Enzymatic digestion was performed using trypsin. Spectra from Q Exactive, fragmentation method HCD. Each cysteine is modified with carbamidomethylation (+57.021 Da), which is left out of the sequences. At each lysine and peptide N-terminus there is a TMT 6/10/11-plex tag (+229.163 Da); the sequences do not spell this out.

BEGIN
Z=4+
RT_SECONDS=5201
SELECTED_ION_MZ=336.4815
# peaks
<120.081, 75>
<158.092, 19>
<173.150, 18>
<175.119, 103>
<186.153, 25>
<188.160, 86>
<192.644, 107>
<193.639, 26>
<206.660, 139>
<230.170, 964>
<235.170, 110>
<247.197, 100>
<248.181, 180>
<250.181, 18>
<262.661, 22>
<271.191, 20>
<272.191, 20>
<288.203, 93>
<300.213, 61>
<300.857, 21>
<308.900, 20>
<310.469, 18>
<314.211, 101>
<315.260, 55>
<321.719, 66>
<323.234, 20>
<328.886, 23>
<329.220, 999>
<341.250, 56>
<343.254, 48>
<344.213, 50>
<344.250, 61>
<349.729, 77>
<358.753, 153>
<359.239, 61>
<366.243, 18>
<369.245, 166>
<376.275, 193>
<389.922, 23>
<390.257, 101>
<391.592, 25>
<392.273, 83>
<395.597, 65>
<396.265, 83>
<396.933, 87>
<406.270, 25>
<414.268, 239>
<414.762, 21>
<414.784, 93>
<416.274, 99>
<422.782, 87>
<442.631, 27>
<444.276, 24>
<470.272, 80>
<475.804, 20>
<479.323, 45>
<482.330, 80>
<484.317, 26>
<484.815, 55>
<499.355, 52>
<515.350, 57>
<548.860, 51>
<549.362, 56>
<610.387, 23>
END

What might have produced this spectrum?
RLQALRK (98%)

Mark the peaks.
b1(2+) 193.639
whole tag 230.170
b2(2+) 250.181
b3(2+) 314.211
y3(2+) 323.234
b4(2+) 349.729
y4(2+) 358.753
y1 376.275
b5(2+) 406.270
y5-NH3(2+) 414.268
y5(2+) 422.782
b6-NH3(2+) 475.804
y6(2+) 479.323
b2-NH3 482.330
b6(2+) 484.317
b2 499.355
y2-NH3 515.350
b3-NH3 610.387

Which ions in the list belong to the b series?
b1, b2, b3, b4, b5 and b6.